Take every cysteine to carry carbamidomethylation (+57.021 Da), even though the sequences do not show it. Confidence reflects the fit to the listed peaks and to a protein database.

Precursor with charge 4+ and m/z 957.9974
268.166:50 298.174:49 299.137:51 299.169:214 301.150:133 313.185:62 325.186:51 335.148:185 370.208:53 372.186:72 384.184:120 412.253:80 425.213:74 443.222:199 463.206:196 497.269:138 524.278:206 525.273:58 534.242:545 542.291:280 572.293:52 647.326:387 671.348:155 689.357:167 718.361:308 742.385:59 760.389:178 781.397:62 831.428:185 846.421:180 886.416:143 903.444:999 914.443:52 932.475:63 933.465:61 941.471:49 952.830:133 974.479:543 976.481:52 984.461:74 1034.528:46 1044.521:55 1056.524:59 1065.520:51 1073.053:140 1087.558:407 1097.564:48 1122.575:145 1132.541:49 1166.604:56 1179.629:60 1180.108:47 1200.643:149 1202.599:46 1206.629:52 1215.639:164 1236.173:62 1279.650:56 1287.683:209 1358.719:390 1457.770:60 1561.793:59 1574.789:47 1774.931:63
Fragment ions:
903.444	y8
534.242	y4
974.479	y9
1087.558	y10
1358.719	y13
647.326	y5
718.361	y6
542.291	b6
299.169	int QAV
1287.683	y12
524.278	b6-H2O
443.222	b5
463.206	y3
335.148	y2
831.428	b9
846.421	y7
760.389	b8
689.357	b7
671.348	b7-H2O
1200.643	y11
886.416	y8-NH3
497.269	int PTANL
301.150	int ATQ
384.184	int PTAN
425.213	b5-H2O
372.186	b4
932.475	b10
313.185	int ALQ
1457.770	y14
742.385	b8-H2O
1561.793	y31-H2O(2+)
370.208	int ANLA
Suggested sequence: AATQAVFAATEDPTANLAALQNTTVASLLAGQALAQCR
Match confidence: secure, 99%
Other contenders: none close
Modified residues: only the fixed ones | Calculated monoisotopic mass: 3827.9476 Da | Error: +3.4 ppm | Matched intensity: 77% | Bond coverage: 20 of 37 | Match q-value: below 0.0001 | Source protein: SWIRM domain-containing protein (PTTT1_LOCUS28232, A0A8J9S944) | Location: 576-613 | Taxon: Phaeodactylum tricornutum | Observed mass: 3827.960 Da | Order taken from the database: A1-Q4, E11-T24, C37-R38

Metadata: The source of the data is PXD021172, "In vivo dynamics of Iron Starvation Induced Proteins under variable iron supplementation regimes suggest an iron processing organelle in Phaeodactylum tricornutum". The biological source of the sample is Phaeodactylum tricornutum. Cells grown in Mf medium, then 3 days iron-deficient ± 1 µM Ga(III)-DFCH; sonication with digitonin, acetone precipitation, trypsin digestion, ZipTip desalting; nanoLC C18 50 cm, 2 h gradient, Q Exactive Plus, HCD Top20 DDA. For digestion, trypsin was used. Recorded on Q Exactive Plus.